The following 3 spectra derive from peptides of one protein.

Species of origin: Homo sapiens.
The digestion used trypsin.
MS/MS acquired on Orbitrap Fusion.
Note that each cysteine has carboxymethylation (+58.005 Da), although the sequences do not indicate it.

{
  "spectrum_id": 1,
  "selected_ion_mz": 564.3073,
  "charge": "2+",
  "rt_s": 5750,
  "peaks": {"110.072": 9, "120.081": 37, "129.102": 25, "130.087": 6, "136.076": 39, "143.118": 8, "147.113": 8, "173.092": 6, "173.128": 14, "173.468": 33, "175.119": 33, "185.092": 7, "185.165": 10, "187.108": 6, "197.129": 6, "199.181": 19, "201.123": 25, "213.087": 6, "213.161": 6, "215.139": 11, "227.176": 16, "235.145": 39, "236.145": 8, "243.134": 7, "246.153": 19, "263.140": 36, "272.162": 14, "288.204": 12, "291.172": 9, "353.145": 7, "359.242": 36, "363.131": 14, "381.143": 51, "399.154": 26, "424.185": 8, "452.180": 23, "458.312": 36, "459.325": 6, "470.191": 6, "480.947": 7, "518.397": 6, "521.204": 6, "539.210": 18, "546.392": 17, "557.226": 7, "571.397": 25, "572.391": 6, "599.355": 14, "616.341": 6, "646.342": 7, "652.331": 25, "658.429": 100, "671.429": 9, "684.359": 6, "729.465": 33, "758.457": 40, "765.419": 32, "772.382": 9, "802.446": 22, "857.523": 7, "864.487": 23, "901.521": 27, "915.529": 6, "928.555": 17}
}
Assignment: [-17.0265]-QGETASLVIAR
Match probability: 99%
Labelled peaks: y1 (175.119), y3 (359.242), y4 (458.312), y5 (571.397), y6 (658.429), y7 (729.465), b4 (399.154), b5 (470.191), b6 (557.226), b4-H2O (381.143), b5-H2O (452.180), b6-H2O (539.210)
Likely also present: SLAVSGLGVIGR [z=2] - b2 (201.123), b3 (272.162), y7 (671.429), y8 (758.457), y9 (857.523)

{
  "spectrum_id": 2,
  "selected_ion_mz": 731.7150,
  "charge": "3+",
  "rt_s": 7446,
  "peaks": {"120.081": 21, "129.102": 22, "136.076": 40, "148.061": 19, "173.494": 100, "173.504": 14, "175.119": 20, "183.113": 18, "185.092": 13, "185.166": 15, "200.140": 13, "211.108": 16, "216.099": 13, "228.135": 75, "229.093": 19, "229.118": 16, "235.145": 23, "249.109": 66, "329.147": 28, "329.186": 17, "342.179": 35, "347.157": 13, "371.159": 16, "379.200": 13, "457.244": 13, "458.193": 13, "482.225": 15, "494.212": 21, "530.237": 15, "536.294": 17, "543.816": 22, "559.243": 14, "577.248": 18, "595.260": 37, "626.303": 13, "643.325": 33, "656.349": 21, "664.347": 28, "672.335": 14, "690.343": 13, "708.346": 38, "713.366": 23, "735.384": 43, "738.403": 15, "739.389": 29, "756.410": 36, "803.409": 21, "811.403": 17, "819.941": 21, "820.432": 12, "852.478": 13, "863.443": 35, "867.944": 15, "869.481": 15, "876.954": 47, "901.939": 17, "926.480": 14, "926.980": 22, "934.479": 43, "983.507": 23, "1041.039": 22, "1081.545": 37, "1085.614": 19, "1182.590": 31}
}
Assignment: INNVDLVDKTFAQAQDVFR
Match probability: 99%
Labelled peaks: y1 (175.119), y5 (664.347), y6 (735.384), y7 (863.443), y8 (934.479), y9 (1081.545), y10 (1182.590), y12^2 (713.366), y15^2 (876.954), y16^2 (926.480), y17^2 (983.507), b2 (228.135), b3 (342.179), y15-H2O^2 (867.944), b2-NH3 (211.108), b14-H2O^2 (756.410), b15-H2O^2 (820.432), a2 (200.140), int(NVD) (329.147), immonium F (120.081), y16^2 13C (926.980)

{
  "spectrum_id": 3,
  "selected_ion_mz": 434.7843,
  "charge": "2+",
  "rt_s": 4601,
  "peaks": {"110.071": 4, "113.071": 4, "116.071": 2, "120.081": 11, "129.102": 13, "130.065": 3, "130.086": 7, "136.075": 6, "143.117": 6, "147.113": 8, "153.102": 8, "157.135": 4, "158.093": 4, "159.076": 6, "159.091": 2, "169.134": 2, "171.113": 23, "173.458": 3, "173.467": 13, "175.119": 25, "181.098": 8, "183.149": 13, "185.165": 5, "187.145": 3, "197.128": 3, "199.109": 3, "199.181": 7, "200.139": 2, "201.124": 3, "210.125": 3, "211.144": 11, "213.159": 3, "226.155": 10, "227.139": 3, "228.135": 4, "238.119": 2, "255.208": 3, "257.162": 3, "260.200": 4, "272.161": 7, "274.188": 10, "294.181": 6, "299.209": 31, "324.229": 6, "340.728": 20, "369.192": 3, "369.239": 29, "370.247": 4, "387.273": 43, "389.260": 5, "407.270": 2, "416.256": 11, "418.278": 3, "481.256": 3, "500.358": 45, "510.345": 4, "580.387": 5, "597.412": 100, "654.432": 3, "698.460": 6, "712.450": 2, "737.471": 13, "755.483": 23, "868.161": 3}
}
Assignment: LGTPLLVR
Match probability: 99%
Labelled peaks: y1 (175.119), y2 (274.188), y3 (387.273), y4 (500.358), y5 (597.412), y5^2 (299.209), y6 (698.460), y7 (755.483), b2 (171.113), b3 (272.161), y1-NH3 (158.093), y2-NH3 (257.162), y3-NH3 (370.247), y5-NH3 (580.387), y6-H2O^2 (340.728), y7-H2O (737.471), y7-H2O^2 (369.239), b2-H2O (153.102), a2 (143.117), int(GT) (159.076), int(TP-H2O) (181.098), int(PL-CO) (183.149), int(LV-CO) (185.165), int(TP) (199.109), int(PL) (211.144), int(LV) (213.159), int(PLL) (324.229)

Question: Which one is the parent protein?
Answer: Partitioning defective 3 homolog B (PARD3B, Q8TEW8).

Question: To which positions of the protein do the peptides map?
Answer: LGTPLLVR (131-138), INNVDLVDKTFAQAQDVFR (257-275), QGETASLVIAR (458-468).

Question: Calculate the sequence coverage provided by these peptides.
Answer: 38 of 1205 amino acid residues (3%).